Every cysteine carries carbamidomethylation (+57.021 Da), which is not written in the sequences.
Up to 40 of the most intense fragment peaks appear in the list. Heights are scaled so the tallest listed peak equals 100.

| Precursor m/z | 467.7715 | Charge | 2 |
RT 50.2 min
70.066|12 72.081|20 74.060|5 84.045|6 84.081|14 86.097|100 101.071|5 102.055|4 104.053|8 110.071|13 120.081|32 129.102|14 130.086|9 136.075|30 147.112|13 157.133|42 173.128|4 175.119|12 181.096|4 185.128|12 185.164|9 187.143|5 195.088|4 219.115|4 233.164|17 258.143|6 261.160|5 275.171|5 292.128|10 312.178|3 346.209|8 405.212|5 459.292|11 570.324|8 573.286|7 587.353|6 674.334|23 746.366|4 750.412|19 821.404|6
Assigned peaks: 147.112 = y1, 275.171 = y2, 346.209 = y3, 459.292 = y4, 587.353 = y5, 750.412 = y6, 185.128 = b2, 129.102 = y1-H2O, 130.086 = y1-NH3, 258.143 = y2-NH3, 570.324 = y5-NH3, 157.133 = a2, 292.128 = int. YQ, 405.212 = int. LYQ, 84.045 = imm Q-NH3, 84.081 = imm K-NH3, 86.097 = imm L/I, 101.071 = imm Q, 136.075 = imm Y
Peptide candidates:
1. ALYQLAQK - 0.99
Monoisotopic mass: 933.5284 Da | Precursor mass error: +0.1 ppm | Bond coverage: 6 of 7 | From protein: Phenylalanine--tRNA ligase alpha subunit (Farsa, Q8C0C7) | Taxon: Mus musculus | Measured neutral mass: 933.528 Da | Residues the ladder does not order: A1-L2

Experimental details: The origin of the sample is Mus musculus. Recorded for this sample: material: whole brain; genotype: wild type (Grb2 fl/fl control). The proteins underwent trypsin digestion. MS/MS on Q Exactive Plus, fragmentation by HCD.